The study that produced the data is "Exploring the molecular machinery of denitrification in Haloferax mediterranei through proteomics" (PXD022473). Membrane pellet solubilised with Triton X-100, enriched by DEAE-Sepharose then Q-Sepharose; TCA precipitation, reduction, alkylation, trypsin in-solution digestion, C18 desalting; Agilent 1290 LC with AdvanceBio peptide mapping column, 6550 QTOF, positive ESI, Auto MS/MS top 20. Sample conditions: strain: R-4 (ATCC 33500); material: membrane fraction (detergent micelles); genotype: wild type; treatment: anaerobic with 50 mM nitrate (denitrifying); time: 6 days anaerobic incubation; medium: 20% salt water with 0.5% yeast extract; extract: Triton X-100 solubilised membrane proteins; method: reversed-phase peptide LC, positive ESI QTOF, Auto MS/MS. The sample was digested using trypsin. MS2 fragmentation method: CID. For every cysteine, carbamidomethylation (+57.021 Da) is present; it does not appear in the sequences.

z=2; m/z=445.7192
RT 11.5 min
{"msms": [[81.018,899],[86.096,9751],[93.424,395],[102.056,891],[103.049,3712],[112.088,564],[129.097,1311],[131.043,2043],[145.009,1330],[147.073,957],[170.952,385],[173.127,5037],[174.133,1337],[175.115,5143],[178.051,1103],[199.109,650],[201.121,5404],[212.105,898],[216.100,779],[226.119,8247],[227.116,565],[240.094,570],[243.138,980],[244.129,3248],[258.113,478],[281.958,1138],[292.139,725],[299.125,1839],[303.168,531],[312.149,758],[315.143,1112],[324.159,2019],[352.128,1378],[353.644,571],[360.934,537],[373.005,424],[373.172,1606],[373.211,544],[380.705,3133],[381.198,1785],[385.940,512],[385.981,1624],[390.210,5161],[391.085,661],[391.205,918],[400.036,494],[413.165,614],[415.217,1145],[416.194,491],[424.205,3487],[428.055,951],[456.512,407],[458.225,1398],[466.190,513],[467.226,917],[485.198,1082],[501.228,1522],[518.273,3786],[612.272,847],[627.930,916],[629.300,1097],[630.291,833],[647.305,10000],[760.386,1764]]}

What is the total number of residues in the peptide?
Its length is 7 residues.

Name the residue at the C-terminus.
Arginine, written R.

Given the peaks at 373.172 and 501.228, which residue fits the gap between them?
Subtraction gives 128.056, which matches the residue mass of glutamine (Q) (128.059).

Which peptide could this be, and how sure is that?
[Carbamyl]-SIEQSQR
Assignment confidence: 85%

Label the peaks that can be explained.
immonium L/I = 86.096, immonium E = 102.056, a1 = 103.049, immonium R-NH3 = 112.088, b1 = 131.043, internal-QS = 216.100, b2-H2O = 226.119, b2 = 244.129, y5^2+ = 324.159, b3 = 373.172, y6^2+ = 380.705, y3 = 390.210, internal-IEQS = 458.225, b4 = 501.228, y4 = 518.273, y5-H2O = 629.300, y5-NH3 = 630.291, y5 = 647.305, y6 = 760.386

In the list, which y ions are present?
y3, y4, y5 and y6.

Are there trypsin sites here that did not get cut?
The peptide contains none.

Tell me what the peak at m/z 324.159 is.
The ion y5^2+ gives the peak at m/z 324.159; it corresponds to the last 5 residues (EQSQR), charge 2+.